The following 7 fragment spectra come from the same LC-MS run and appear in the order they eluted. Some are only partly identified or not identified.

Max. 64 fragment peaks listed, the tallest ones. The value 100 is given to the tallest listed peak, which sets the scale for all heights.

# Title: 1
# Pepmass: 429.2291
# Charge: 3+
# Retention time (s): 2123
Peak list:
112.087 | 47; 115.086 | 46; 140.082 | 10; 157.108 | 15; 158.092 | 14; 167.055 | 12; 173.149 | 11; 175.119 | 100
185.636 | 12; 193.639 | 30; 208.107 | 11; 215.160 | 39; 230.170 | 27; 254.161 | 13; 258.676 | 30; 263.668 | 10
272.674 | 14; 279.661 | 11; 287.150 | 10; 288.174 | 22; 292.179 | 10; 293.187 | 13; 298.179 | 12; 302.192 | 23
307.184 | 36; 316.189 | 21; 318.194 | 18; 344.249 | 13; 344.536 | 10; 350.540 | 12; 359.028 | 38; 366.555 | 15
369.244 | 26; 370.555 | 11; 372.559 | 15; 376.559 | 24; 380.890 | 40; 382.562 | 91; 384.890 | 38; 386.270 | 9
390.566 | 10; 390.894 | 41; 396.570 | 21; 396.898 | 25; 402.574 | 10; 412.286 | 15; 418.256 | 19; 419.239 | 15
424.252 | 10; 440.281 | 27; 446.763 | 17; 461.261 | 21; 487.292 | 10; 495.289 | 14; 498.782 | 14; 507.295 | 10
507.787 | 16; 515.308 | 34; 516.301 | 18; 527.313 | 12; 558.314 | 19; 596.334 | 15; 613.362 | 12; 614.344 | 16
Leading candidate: [TMT6plex]-RASS[Phospho]PFRR (confidence 0.85) or [TMT6plex]-RAS[Phospho]SPFRR (confidence 0.10)
Protein: Nucleolar and coiled-body phosphoprotein 1 (NOLC1, Q14978)
Fragment matches for the first candidate:
m/z 112.087: R-NH3 immonium
m/z 157.108: y1-H2O
m/z 158.092: y1-NH3
m/z 175.119: y1
m/z 193.639: b1++
m/z 230.170: whole tag
m/z 263.668: b3-H2O++
m/z 272.674: b3++
m/z 279.661: y4-NH3++
m/z 288.174: y4++
m/z 307.184: b4-H3PO4++
m/z 386.270: b1
m/z 396.570: prec-H3PO4+++
m/z 440.281: b2-NH3
m/z 461.261: y3-NH3
m/z 507.295: b7-H3PO4++
m/z 527.313: b3-NH3
m/z 558.314: y4-NH3
m/z 613.362: b4-H3PO4

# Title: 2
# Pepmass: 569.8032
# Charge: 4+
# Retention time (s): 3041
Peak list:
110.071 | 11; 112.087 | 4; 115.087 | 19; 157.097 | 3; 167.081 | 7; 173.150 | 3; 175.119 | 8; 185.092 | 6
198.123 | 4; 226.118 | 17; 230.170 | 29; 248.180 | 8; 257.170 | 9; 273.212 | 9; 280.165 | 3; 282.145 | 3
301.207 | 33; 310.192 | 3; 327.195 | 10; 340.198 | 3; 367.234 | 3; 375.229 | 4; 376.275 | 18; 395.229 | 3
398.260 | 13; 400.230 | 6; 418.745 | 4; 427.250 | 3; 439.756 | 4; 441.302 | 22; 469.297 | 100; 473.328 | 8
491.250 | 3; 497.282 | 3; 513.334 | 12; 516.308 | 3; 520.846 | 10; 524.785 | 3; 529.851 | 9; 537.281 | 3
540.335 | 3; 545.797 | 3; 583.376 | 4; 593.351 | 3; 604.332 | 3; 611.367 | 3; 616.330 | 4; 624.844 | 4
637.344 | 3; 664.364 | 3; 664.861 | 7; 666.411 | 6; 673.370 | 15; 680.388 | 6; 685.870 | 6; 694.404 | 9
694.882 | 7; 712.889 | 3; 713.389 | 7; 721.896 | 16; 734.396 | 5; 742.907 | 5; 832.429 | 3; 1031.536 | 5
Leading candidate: [TMT6plex]-APAPQPPSLPDRS[Phospho]PRPQR (confidence 0.99)
Protein: Synaptopodin (SYNPO, Q8N3V7)
Fragment matches:
m/z 112.087: R-NH3 immonium
m/z 157.097: internal PS-CO
m/z 167.081: internal PS-H2O
m/z 175.119: y1
m/z 185.092: internal PS
m/z 198.123: internal PQ-CO
m/z 226.118: internal PQ
m/z 230.170: whole tag
m/z 273.212: a1
m/z 282.145: internal PPS
m/z 301.207: b1
m/z 327.195: y5++
m/z 395.229: internal PPSL
m/z 398.260: b2
m/z 400.230: y3
m/z 439.756: y7-H3PO4++
m/z 441.302: a3
m/z 469.297: b3
m/z 545.797: y9-H3PO4++
m/z 666.411: a5
m/z 694.404: b5
m/z 742.907: y13-H3PO4++

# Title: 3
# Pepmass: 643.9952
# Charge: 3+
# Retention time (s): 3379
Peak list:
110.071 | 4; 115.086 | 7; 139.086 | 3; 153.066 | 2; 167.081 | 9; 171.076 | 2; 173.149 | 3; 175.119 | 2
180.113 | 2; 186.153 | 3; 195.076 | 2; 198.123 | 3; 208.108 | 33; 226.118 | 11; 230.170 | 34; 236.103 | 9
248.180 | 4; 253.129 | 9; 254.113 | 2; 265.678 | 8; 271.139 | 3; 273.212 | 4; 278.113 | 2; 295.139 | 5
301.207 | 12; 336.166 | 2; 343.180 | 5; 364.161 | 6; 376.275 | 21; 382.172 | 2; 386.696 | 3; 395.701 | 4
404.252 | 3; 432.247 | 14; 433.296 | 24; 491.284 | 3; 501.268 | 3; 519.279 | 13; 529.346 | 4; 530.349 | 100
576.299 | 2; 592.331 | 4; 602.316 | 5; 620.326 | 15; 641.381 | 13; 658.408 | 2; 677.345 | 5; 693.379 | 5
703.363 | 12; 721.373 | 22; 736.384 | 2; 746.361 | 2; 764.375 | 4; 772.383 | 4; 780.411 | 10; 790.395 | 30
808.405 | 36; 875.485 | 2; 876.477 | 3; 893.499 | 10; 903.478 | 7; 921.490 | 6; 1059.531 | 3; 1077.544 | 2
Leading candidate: [TMT6plex]-AMSTTSISS[Phospho]PQPGK[TMT6plex] (confidence 0.75) or [TMT6plex]-AMSTTSIS[Phospho]SPQPGK[TMT6plex] (confidence 0.20)
Protein: Drebrin-like protein (DBNL, Q9UJU6)
Fragment matches for the first candidate:
m/z 198.123: internal PQ-CO
m/z 226.118: internal PQ
m/z 230.170: whole tag
m/z 265.678: y3++
m/z 273.212: a1
m/z 301.207: b1
m/z 376.275: y1
m/z 404.252: a2
m/z 432.247: b2
m/z 433.296: y2
m/z 491.284: a3
m/z 501.268: b3-H2O
m/z 519.279: b3
m/z 530.349: y3
m/z 592.331: a4
m/z 602.316: b4-H2O
m/z 620.326: b4
m/z 641.381: y4-NH3
m/z 658.408: y4
m/z 693.379: a5
m/z 703.363: b5-H2O
m/z 721.373: b5
m/z 780.411: a6
m/z 790.395: b6-H2O
m/z 808.405: b6
m/z 893.499: a7
m/z 903.478: b7-H2O
m/z 921.490: b7
m/z 1077.544: b9-H3PO4

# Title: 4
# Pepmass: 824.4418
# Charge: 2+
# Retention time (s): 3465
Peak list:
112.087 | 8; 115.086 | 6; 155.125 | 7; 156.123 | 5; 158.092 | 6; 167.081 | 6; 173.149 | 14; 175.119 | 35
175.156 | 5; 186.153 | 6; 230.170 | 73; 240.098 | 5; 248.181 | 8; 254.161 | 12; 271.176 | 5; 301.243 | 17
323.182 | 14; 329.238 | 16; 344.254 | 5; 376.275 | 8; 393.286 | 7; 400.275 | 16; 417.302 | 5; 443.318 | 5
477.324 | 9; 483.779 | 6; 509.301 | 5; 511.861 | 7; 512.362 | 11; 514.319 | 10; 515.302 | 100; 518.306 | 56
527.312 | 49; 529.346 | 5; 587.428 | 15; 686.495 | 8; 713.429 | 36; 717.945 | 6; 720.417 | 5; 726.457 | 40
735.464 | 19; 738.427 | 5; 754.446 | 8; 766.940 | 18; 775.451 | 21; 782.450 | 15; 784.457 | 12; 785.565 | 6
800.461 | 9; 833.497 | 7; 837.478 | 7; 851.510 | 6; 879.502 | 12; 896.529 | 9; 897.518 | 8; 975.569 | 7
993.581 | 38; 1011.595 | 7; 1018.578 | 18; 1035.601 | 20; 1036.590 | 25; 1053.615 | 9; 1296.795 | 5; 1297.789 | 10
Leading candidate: [TMT6plex]-VADPRS[Phospho]PSAGILR (confidence 0.99)
Protein: Cell division cycle-associated protein 3 (CDCA3, Q99618)
Fragment matches:
m/z 112.087: R-NH3 immonium
m/z 158.092: y1-NH3
m/z 175.119: y1
m/z 230.170: whole tag
m/z 271.176: y2-NH3
m/z 301.243: a1
m/z 329.238: b1
m/z 400.275: b2
m/z 515.302: b3
m/z 518.306: y10-H3PO4++
m/z 529.346: y5
m/z 713.429: y7
m/z 775.451: prec-H3PO4++
m/z 782.450: y8-H3PO4
m/z 837.478: b6-H3PO4
m/z 1035.601: y10-H3PO4

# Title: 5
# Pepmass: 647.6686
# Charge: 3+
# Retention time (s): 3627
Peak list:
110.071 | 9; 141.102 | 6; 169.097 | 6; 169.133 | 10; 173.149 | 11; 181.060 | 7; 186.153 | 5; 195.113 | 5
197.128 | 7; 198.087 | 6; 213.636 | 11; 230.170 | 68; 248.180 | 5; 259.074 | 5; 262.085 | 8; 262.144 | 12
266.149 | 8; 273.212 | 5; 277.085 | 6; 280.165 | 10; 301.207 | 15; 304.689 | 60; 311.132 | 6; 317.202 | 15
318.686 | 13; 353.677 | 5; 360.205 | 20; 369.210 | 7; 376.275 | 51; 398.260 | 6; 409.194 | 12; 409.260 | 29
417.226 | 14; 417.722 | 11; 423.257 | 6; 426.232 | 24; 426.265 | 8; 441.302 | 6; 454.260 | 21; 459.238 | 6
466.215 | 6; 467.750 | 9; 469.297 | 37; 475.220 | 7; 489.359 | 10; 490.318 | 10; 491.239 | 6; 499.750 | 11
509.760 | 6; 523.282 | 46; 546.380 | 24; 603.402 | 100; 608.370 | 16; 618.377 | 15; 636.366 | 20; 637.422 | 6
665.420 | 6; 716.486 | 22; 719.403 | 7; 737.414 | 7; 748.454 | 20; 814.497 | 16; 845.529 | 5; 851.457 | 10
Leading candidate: [TMT6plex]-SHS[Phospho]ITNM[Oxidation]EIGGLK[TMT6plex] (confidence 0.99)
Protein: Erbin (ERBIN, Q96RT1)
Fragment matches:
m/z 110.071: H immonium
m/z 230.170: whole tag
m/z 259.074: internal M[Oxidation]E-H2O
m/z 262.085: internal NM[Oxidation]
m/z 262.144: b3-H3PO4++
m/z 277.085: internal M[Oxidation]E
m/z 311.132: b3++
m/z 317.202: b1
m/z 318.686: b4-H3PO4++
m/z 369.210: b5-H3PO4++
m/z 376.275: y1
m/z 409.194: b5-H2O++
m/z 426.232: b6-H3PO4++
m/z 426.265: a2
m/z 454.260: b2
m/z 466.215: b6-H2O++
m/z 475.220: b6++
m/z 489.359: y2
m/z 499.750: b7-H3PO4++
m/z 523.282: b3-H3PO4
m/z 546.380: y3
m/z 603.402: y4
m/z 636.366: b4-H3PO4
m/z 716.486: y5
m/z 737.414: b5-H3PO4
m/z 845.529: y6
m/z 851.457: b6-H3PO4

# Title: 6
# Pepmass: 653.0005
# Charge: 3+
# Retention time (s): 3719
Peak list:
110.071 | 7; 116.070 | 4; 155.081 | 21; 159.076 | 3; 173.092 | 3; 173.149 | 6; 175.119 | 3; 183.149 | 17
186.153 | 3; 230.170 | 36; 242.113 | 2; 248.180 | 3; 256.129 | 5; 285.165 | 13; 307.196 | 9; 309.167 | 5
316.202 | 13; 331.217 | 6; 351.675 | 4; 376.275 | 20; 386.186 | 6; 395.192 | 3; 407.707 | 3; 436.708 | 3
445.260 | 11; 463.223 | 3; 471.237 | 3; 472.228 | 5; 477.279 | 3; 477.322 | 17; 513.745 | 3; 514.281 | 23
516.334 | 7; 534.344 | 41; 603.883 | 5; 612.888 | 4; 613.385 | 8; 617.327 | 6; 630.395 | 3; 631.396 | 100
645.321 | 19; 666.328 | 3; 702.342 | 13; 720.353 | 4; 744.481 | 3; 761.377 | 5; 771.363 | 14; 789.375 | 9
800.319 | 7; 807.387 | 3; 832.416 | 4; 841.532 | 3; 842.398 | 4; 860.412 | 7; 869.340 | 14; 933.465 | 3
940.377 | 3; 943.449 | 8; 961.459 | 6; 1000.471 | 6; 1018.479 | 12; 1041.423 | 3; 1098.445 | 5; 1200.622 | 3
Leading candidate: [TMT6plex]-TNS[Phospho]MGSATGPLPGTK[TMT6plex] (confidence 0.99)
Protein: Zinc finger protein 609 (ZNF609, O15014)
Fragment matches:
m/z 155.081: internal GP
m/z 159.076: internal SA
m/z 173.092: internal AT
m/z 230.170: whole tag
m/z 256.129: internal TGP
m/z 307.196: y4-H2O++
m/z 316.202: y4++
m/z 331.217: b1
m/z 376.275: y1
m/z 445.260: b2
m/z 477.322: y2
m/z 514.281: b3-H3PO4
m/z 516.334: y3-H2O
m/z 534.344: y3
m/z 613.385: y4-H2O
m/z 631.396: y4
m/z 645.321: b4-H3PO4
m/z 702.342: b5-H3PO4
m/z 744.481: y5
m/z 789.375: b6-H3PO4
m/z 800.319: b5
m/z 841.532: y6
m/z 860.412: b7-H3PO4
m/z 869.340: b6-H2O
m/z 940.377: b7-H2O
m/z 961.459: b8-H3PO4
m/z 1018.479: b9-H3PO4
m/z 1041.423: b8-H2O
m/z 1098.445: b9-H2O

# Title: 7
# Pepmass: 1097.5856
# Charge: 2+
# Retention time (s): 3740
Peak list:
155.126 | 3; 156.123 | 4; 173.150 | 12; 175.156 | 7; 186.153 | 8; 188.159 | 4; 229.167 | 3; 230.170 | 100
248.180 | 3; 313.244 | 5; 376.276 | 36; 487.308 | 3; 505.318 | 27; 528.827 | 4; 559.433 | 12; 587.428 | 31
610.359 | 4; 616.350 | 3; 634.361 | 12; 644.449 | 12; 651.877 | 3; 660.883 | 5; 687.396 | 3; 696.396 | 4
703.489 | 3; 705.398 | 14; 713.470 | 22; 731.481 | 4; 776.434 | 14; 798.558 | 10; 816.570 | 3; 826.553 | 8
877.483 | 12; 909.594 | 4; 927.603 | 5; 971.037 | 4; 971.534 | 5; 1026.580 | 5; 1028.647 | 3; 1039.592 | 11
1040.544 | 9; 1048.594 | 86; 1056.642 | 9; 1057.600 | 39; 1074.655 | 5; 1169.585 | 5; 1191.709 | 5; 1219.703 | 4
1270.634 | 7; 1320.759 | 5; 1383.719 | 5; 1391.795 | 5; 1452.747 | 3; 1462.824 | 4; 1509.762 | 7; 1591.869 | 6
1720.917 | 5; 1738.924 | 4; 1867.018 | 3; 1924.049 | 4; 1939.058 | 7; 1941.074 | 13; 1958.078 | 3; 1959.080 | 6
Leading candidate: [TMT6plex]-K[TMT6plex]GS[Phospho]ITEYTAAEEK[TMT6plex] (confidence 0.95)
Protein: BCL2/adenovirus E1B 19 kDa protein-interacting protein 2 (BNIP2, Q12982)
Fragment matches:
m/z 230.170: whole tag
m/z 376.276: y1
m/z 487.308: y2-H2O
m/z 505.318: y2
m/z 528.827: b6-H3PO4++
m/z 559.433: a1
m/z 587.428: b1
m/z 610.359: b7-H3PO4++
m/z 616.350: y3-H2O
m/z 634.361: y3
m/z 644.449: b2
m/z 660.883: b8-H3PO4++
m/z 696.396: b9-H3PO4++
m/z 705.398: y4
m/z 713.470: b3-H3PO4
m/z 776.434: y5
m/z 826.553: b4-H3PO4
m/z 877.483: y6
m/z 927.603: b5-H3PO4
m/z 1040.544: y7
m/z 1048.594: prec-H3PO4++
m/z 1056.642: b6-H3PO4
m/z 1169.585: y8
m/z 1219.703: b7-H3PO4
m/z 1270.634: y9
m/z 1320.759: b8-H3PO4
m/z 1383.719: y10
m/z 1391.795: b9-H3PO4
m/z 1452.747: y11-H3PO4
m/z 1462.824: b10-H3PO4
m/z 1509.762: y12-H3PO4
m/z 1591.869: b11-H3PO4
m/z 1720.917: b12-H3PO4

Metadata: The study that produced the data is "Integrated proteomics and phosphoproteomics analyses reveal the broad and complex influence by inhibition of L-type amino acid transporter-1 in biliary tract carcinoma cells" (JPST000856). Organism: Homo sapiens. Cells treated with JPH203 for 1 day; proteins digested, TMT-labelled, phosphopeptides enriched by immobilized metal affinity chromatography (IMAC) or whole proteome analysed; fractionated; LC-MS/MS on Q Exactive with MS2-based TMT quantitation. Experimental condition: strain: HuCCT1; material: biliary tract cancer cells; extract: IMAC phosphopeptide enrichment. Protein cleavage by trypsin. The experiment used Q Exactive as its mass spectrometer.